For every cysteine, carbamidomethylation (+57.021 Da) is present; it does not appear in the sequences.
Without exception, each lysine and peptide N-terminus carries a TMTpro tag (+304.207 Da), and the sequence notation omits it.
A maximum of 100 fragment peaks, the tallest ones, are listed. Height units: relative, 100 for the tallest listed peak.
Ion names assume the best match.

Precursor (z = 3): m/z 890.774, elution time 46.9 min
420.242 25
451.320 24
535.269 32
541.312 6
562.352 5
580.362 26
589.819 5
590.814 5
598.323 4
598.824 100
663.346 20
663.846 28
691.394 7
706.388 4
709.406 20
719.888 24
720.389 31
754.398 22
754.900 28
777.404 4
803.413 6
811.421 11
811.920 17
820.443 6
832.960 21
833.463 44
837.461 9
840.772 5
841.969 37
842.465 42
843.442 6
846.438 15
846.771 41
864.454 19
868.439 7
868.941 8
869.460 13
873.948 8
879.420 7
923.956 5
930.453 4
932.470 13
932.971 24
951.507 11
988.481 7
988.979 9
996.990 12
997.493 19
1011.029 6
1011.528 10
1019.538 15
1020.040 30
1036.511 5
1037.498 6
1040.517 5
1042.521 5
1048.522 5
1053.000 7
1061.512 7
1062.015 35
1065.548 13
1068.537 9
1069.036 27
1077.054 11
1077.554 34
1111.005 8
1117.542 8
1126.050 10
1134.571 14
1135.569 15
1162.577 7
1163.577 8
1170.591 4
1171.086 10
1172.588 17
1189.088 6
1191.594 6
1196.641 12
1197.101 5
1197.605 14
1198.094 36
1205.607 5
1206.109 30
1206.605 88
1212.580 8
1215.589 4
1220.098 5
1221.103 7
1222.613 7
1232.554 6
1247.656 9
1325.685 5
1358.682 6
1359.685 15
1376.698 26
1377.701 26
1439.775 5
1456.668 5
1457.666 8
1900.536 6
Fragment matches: y1 451.320, y2 580.362, y3 709.406, y4 837.461, y5 951.507, y6 1065.548, y7 1232.554, y12^2 1068.537, y13^2 1126.050, b1 420.242, b2 535.269, b4^2 541.312, b5 1196.641, b5^2 598.824, b6 1325.685, b6^2 663.346, b7^2 719.888, y2-H2O 562.352, y3-H2O 691.394, y4-NH3 820.443, y6-NH3 1048.522, y7-H3PO4 1134.571, y8-H3PO4 1247.656, y9-H3PO4 1376.698, y9-H2O 1456.668, y12-H3PO4^2 1019.538, y13-H3PO4^2 1077.054, b5-H2O^2 589.819, b8-H3PO4^2 754.398, b9-H3PO4^2 811.421, b10-H3PO4^2 868.439, b11-H3PO4^2 932.470, b12-H3PO4^2 996.990, b13-H3PO4^2 1061.512, int. DKND 777.404, b6^2+i 663.846, b7^2+i 720.389, b8-H3PO4^2+i 754.900, b9-H3PO4^2+i 811.920, b10-H3PO4^2+i 868.941, b11-H3PO4^2+i 932.971, b12-H3PO4^2+i 997.493, y12-H3PO4^2+i 1020.040, y7-H3PO4+i 1135.569, y9-H3PO4+i 1377.701, y9-H2O+i 1457.666
Possible peptides: {"DDKNDEIS[+79.9663]NNQEEK": "99%"}
Modified residues: phosphorylation on S8
Molecular formula: C89[13C]21H180N23[15N]6O44P
Calculated monoisotopic mass: 2669.3003 Da
Matched intensity: 50%
Source protein: Uncharacterized protein (PF3D7_1366300, A0A5K1K933)
Organism: Plasmodium falciparum
Residues the ladder does not order: K3-N4

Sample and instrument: The material is from Plasmodium falciparum 3D7. Conditions of this sample: strain: 3D7; material: schizonts; treatment: compound 2 for 2 h then washout for 15 min; extract: phosphopeptides (SMOAC TiO2 and Fe-NTA), high pH reversed-phase fraction; tmt mix: PKG-GFP control, pkg T695A and pkg T695E lines (rapamycin treated), 3 biological x 2 technical replicates; fraction: 4. Proteins were digested with trypsin. Fragmentation: CID; instrument: Orbitrap Eclipse.